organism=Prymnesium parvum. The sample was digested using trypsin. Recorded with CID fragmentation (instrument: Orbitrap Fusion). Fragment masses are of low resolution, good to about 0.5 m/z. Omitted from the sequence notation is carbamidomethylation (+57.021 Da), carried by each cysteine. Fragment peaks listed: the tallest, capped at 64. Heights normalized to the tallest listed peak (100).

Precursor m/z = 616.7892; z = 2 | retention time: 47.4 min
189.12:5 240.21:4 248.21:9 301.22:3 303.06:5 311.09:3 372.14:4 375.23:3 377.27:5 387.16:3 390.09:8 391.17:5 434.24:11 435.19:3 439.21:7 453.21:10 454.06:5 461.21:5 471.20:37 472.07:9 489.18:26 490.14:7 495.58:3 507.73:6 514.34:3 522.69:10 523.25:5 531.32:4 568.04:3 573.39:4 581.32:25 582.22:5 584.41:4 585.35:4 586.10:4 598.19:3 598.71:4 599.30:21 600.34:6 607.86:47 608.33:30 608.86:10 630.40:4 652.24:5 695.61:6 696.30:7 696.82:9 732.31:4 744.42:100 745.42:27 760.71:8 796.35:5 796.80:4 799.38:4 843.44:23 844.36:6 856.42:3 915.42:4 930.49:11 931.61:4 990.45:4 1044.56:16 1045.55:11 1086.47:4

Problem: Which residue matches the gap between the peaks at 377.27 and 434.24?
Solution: The gap comes to 56.97. The residue that fits is glycine (G), residue mass 57.02.

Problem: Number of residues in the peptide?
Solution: It has 11 residues.

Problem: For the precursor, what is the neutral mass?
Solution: 1231.564 Da. Working: subtract the proton mass 1.00728 from the m/z, then multiply by 2.

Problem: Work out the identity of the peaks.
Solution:
189.12: b2
248.21: y2
303.06: b3
372.14: b4-H2O
377.27: y3
390.09: b4
434.24: y4
435.19: y4 isotope
471.20: b5-H2O
472.07: b5-H2O isotope
489.18: b5
490.14: b5 isotope
522.69: y9^2+
573.39: y10^2+
581.32: y5
582.22: y5 isotope
607.86: prec-H2O^2+
652.24: b6
744.42: y6
745.42: y6 isotope
799.38: b7
843.44: y7
844.36: y7 isotope
856.42: b8
930.49: y8
931.61: y8 isotope
1044.56: y9
1045.55: y9 isotope
1086.47: b10

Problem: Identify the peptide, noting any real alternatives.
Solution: {"STNSVYFGETK": "firm"}